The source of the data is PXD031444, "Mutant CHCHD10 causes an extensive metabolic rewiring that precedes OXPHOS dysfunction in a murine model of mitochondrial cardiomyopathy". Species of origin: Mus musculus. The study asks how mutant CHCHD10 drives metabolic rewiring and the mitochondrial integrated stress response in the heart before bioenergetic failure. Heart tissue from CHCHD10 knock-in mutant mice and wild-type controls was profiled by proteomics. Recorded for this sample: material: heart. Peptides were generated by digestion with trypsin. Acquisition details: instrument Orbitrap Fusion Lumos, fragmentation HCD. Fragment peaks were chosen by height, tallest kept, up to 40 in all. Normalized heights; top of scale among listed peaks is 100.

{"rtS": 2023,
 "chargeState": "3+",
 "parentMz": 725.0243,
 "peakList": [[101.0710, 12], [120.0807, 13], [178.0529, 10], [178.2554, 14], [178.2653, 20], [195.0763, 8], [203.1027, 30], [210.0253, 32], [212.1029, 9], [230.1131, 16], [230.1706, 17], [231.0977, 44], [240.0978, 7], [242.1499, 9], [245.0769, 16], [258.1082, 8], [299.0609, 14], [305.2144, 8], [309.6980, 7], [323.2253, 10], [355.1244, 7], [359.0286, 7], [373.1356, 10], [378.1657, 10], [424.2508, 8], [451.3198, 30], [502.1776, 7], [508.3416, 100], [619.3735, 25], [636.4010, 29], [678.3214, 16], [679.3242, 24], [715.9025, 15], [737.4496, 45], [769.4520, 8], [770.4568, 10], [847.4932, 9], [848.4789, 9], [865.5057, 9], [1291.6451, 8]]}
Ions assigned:
y1: 451.3198
y2: 508.3416
y3: 636.4010
y4: 737.4496
y5: 865.5057
b2: 231.0977
b3: 378.1657
y3-NH3: 619.3735
y5-H2O: 847.4932
y5-NH3: 848.4789
y5-H2O^2: 424.2508
a2: 203.1027
internal TQ-H2O: 212.1029
internal TQ: 230.1131
internal QE-H2O: 240.0978
internal QL: 242.1499
internal ED: 245.0769
internal QE: 258.1082
internal QED-H2O: 355.1244
internal QED: 373.1356
internal QEDE: 502.1776
Q immonium: 101.0710
F immonium: 120.0807
cleaved tag: 305.2144
Candidates, best first:
1) TEFSTQEDEQLQTQGK(tmtpro) (0.90)
Explained intensity: 68%
Taxon: Mus musculus